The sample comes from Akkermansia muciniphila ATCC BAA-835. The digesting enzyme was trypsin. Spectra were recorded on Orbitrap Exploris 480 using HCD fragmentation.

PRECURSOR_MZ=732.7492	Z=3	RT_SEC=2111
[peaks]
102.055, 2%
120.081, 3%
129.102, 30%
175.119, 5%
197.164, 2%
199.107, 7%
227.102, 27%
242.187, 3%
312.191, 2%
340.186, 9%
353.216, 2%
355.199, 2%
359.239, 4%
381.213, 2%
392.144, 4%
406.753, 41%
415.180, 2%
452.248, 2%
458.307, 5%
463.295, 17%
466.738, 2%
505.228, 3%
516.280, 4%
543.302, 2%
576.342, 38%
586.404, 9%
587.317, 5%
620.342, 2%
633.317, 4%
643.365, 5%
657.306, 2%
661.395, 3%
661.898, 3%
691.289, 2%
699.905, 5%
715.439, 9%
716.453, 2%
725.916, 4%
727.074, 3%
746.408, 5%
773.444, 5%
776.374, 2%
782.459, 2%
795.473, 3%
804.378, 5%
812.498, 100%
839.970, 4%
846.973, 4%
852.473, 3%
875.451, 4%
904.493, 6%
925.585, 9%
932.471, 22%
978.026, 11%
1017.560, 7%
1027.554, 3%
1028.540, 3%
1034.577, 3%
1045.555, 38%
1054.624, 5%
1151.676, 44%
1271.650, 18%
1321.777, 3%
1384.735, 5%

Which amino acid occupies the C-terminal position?
R (arginine).

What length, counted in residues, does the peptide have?
19 residues long.

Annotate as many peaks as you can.
102.055 Imm-E
120.081 Imm-F
175.119 y1+
199.107 internal PE-CO
227.102 internal PE
242.187 b2+
340.186 internal LPE
355.199 internal PEK
359.239 y3+
392.144 internal FED
406.753 y7++
415.180 internal DLEG
458.307 y4+
463.295 y8++
466.738 b8++
505.228 internal IFED
576.342 y10++
586.404 y5+
633.317 b5+
661.395 y12++
661.898 y12++ iso1
715.439 y6+
725.916 y13++
727.074 prec-NH3+++
746.408 b6+
782.459 y14++
795.473 y7-NH3+
812.498 y7+
839.970 y15++
875.451 b7+
904.493 y16++
925.585 y8+
932.471 b8+
978.026 y17++
1017.560 a9+
1027.554 b9-H2O+
1034.577 y18++
1045.555 b9+
1054.624 y9+
1151.676 y10+
1271.650 b11+
1321.777 y12+
1384.735 b12+

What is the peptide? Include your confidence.
1) KIFEDLEGLPEIPEKVALR - 0.99